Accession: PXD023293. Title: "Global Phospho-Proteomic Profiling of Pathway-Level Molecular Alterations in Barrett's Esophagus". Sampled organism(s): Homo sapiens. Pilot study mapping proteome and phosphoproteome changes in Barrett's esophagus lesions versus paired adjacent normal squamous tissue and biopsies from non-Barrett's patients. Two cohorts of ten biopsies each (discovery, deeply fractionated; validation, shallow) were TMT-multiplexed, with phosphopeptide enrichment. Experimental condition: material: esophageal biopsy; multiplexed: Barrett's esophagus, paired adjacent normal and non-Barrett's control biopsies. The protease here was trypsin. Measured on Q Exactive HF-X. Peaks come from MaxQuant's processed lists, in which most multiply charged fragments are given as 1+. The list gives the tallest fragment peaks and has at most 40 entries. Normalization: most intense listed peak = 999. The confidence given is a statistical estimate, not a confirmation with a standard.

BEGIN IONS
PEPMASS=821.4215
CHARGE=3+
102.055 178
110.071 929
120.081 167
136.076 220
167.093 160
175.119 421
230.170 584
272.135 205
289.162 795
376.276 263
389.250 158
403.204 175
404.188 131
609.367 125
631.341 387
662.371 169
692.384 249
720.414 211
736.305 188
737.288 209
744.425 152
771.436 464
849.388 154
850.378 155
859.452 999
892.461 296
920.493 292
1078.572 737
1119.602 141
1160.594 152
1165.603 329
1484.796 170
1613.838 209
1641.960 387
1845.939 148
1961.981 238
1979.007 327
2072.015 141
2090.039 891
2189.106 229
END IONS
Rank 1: (+229.16)-SGWAIDPFGHSPTMAYLLNR
Probability: 90%
Next best: none found
PTMs: a TMT 6/10/11-plex tag on the N-terminus
Chemical formula: C110[13C]4H169N28[15N]O30S
Precursor mass error: +0.5 ppm
Bonds covered: 8 of 19
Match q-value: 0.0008
Assigned peaks: b6+ (859.452); H immonium (110.071); y2+ (289.162); y9+ (1078.572); whole tag (230.170); y1+ (175.119); b4+ (631.341); y10+ (1165.603); Y immonium (136.076); y2-NH3+ (272.135); F immonium (120.081); b9+ (1160.594); b5+ (744.425); y18-NH3+ (2072.015)